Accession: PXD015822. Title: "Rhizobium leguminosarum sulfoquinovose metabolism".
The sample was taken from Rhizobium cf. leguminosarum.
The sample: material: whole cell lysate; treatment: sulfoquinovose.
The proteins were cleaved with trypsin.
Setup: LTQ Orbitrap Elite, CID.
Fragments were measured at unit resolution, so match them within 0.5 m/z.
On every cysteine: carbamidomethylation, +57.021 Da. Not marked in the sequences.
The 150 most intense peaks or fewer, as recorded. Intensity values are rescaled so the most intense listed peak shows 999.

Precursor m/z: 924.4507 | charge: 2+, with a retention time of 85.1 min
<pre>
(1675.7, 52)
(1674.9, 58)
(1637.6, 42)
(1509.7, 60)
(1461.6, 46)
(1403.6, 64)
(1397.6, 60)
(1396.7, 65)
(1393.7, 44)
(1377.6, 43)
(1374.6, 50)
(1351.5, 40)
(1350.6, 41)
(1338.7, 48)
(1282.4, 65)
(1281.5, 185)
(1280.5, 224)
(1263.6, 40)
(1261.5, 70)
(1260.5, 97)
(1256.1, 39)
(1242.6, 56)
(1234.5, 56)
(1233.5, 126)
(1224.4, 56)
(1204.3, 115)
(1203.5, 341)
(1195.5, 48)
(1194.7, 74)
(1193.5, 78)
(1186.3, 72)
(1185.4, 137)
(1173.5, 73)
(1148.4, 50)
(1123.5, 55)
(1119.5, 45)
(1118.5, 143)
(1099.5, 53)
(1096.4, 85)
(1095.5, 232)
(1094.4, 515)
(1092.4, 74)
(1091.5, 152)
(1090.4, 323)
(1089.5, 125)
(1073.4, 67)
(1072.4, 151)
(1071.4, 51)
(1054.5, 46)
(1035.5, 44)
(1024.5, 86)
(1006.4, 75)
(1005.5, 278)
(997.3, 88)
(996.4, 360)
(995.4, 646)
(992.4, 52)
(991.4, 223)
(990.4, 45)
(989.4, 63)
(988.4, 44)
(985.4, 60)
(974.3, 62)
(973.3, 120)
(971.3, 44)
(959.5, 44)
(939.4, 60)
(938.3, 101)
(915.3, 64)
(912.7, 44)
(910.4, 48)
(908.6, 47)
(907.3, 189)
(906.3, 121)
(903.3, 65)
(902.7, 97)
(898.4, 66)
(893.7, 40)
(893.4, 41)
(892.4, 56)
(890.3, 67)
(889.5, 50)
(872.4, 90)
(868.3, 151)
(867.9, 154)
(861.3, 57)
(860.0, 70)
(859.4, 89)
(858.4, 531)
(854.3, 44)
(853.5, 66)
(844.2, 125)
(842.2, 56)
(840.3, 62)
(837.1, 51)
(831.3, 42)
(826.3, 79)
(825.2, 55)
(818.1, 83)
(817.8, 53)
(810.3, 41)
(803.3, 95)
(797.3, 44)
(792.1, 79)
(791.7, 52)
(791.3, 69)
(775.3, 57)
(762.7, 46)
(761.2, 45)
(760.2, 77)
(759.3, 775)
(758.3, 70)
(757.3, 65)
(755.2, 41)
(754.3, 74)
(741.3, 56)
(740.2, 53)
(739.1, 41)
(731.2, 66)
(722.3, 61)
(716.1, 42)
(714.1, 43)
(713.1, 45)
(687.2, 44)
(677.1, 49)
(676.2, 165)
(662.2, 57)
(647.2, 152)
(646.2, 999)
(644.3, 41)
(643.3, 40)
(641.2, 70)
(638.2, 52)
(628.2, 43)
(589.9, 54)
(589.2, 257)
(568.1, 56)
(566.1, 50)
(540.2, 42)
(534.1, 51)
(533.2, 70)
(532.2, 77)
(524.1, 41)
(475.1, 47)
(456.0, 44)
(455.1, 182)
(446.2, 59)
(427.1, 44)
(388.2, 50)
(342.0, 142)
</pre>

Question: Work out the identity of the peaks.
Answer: 427.1 (a4), 446.2 (y4), 455.1 (b4), 456.0 (b4 isotope), 540.2 (a5), 568.1 (b5), 676.2 (y6), 677.1 (y6 isotope), 754.3 (b7), 755.2 (b7 isotope), 791.3 (y7), 867.9 (y16^2), 892.4 (b9-H2O), 893.4 (b9-H2O isotope), 910.4 (b9), 938.3 (y8), 939.4 (y8 isotope), 995.4 (y9), 996.4 (y9 isotope), 1094.4 (y10), 1095.5 (y10 isotope), 1193.5 (y11), 1194.7 (y11 isotope), 1280.5 (y12), 1281.5 (y12 isotope), 1637.6 (y15)

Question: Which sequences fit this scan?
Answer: IPEDISVVGFDDDSLAR (confidence 0.99)

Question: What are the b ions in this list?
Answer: b4, b5, b7 and b9.